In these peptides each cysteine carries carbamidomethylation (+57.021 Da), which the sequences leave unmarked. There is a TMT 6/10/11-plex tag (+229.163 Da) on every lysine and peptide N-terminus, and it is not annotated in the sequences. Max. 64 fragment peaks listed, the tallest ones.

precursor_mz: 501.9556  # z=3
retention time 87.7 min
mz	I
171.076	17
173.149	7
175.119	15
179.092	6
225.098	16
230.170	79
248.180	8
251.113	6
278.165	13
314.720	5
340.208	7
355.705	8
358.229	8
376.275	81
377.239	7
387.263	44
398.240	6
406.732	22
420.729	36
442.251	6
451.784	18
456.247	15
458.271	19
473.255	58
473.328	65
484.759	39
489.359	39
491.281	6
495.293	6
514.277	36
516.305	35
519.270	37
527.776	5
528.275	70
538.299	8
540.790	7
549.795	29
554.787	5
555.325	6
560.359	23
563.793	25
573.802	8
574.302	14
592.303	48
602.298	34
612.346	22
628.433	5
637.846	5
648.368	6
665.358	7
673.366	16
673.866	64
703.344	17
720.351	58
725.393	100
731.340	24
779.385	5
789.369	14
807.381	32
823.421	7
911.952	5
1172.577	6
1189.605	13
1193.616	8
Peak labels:
y1 +K 376.275
y2 +L 489.359
y4²⁺ +QR 387.263
y5²⁺ +E 451.784
y6²⁺ +E 516.305
b1 +Q 358.229
b2 +D 473.255
b3 +E 602.298
b4 +E 731.340
y3-NH3 628.433
y3-NH3²⁺ 314.720
a3 574.302
a4 703.344
whole tag 230.170
Leading candidate: QDEEQRLK, very high
Formula: C58[13C]8H112N16[15N]2O21; Mass error: -0.6 ppm; Backbone bonds with an ion: 6 of 7; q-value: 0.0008; Organism: Homo sapiens; Precursor neutral mass: 1502.845 Da; Order taken from the database: Q5-R6

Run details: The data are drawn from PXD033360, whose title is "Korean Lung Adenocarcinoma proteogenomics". This one is from Homo sapiens. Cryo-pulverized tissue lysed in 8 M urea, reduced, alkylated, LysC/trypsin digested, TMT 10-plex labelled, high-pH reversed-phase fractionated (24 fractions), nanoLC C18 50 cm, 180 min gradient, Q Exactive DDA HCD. Experimental condition: material: lung tissue; clinical group: never-smoker lung adenocarcinoma without EGFR or ALK alteration; extract: tryptic peptides, high-pH reversed-phase fraction, global proteome; fraction: 21. The proteins had been digested by trypsin. Acquisition: HCD on Q Exactive.